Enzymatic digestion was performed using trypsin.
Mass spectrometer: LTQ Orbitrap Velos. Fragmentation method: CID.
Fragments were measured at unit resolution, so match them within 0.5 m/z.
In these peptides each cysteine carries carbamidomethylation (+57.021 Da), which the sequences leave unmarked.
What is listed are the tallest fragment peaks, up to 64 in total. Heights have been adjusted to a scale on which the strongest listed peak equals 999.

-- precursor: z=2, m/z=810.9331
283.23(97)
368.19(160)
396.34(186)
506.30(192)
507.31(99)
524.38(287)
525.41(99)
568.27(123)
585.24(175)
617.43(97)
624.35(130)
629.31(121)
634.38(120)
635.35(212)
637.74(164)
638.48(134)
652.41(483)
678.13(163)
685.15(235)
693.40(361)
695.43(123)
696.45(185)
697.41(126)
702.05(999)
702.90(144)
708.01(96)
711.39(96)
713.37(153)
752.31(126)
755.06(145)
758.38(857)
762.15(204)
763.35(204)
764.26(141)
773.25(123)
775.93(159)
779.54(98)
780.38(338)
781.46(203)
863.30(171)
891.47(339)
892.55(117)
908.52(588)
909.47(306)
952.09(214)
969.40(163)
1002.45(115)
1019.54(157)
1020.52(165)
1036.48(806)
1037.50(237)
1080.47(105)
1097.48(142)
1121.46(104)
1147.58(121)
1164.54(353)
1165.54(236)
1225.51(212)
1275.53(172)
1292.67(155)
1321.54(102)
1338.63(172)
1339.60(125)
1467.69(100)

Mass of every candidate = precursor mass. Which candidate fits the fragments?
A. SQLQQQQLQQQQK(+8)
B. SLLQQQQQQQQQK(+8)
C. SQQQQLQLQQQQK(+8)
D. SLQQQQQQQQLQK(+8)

D: SLQQQQQQQQLQK(+8). Matched ions (b and y): 10 for A, 2 for B, 6 for C and 15 for D.

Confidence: 99%
Interpreted peaks: 1036.48: y8+ | 908.52: y7+ | 652.41: y5+ | 1164.54: y9+ | 891.47: y7-NH3+ | 780.38: y6+ | 909.47: y7+ isotope | 524.38: y4+ | 1037.50: y8+ isotope | 1165.54: y9+ isotope | 1225.51: b10+ | 635.35: y5-NH3+ | 781.46: y6+ isotope | 506.30: y4-H2O+ | 396.34: y3+ | 585.24: b5+ | 1338.63: b11+ | 969.40: b8+ | 1292.67: y10+ | 713.37: b6+ | 1097.48: b9+ | 1339.60: b11+ isotope | 568.27: b5-NH3+ | 1147.58: y9-NH3+ | 634.38: y5-H2O+ | 892.55: y7-NH3+ isotope | 1080.47: b9-NH3+ | 1321.54: b11-NH3+ | 525.41: y4+ isotope | 283.23: y2+